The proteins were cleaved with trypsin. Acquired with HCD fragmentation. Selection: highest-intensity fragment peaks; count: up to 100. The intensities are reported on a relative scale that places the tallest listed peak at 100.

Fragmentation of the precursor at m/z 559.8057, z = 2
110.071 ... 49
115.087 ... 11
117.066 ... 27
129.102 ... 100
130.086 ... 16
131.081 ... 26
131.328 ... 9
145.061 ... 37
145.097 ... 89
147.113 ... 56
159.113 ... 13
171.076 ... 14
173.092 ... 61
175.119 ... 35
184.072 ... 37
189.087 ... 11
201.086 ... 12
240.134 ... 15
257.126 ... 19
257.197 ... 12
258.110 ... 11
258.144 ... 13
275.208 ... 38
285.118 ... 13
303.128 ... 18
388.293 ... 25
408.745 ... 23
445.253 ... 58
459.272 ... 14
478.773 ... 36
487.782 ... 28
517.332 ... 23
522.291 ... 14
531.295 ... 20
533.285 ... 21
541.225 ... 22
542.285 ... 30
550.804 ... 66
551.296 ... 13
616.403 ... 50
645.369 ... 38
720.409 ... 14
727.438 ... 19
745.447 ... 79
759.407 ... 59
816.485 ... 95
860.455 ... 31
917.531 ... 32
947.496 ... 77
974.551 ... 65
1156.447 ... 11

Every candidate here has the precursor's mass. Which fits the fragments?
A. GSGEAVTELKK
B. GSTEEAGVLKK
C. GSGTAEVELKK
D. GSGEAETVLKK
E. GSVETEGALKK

Answer: C
b and y ions that find a matching peak: 10 for A, 7 for B, 15 for C, 9 for D and 7 for E.

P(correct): 0.99
Fragment assignments:
mz,ion
129.102,y1-18
816.485,y7
745.447,y6
550.804,prec-18^2
974.551,y9
147.113,y1
616.403,y5
275.208,y2
145.061,b2
184.072,b3-18
478.773,y9-18^2
917.531,y8
487.782,y9^2
117.066,a2
388.293,y3
517.332,y4
408.745,y7^2
531.295,y10^2
727.438,y6-18
303.128,b4
130.086,y1-17
522.291,y10-18^2
459.272,y8^2
551.296,prec-17^2
285.118,b4-18
257.197,y2-18
201.086,internal-AE
Likely interfering peptide: TASTNSIAQAR, 2+, precursor 560.29. Ions: b2 173.092, y1 175.119, y4 445.253, y6 645.369, y7 759.407, y8 860.455, y9 947.496